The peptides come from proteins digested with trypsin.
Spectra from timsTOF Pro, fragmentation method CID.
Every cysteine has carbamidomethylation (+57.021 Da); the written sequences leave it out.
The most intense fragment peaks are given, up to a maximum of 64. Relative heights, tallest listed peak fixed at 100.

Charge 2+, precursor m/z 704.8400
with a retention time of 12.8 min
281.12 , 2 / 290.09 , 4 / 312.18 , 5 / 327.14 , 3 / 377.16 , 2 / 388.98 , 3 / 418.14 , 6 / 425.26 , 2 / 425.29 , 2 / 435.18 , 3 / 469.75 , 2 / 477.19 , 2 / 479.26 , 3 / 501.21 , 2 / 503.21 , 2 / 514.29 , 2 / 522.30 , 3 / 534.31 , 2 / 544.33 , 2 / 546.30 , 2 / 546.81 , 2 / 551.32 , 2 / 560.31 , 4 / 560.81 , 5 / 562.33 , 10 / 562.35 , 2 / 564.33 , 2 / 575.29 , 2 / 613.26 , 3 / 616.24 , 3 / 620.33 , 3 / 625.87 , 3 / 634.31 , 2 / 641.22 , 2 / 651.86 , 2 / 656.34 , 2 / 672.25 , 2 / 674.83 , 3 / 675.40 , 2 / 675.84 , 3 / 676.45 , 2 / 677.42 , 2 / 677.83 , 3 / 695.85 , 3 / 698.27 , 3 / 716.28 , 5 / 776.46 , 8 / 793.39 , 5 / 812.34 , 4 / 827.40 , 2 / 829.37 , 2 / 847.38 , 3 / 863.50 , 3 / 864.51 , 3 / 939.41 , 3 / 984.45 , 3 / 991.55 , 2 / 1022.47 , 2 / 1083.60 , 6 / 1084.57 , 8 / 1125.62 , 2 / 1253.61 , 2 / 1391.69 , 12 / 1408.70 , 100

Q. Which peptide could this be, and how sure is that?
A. CEQQSTIHLHR
Estimated confidence: high, 99%

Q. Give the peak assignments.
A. y4 at 562.33; y6 at 776.46; b3 at 418.14; y9^2+ M+1 at 560.81; y2 at 312.18; b6-H2O at 716.28; y9^2+ at 560.31; b2 at 290.09; b7 at 847.38; y7 at 863.50; prec-H2O^2+ at 695.85; y5 at 675.40; y8 at 991.55; y3 at 425.26; b7-H2O at 829.37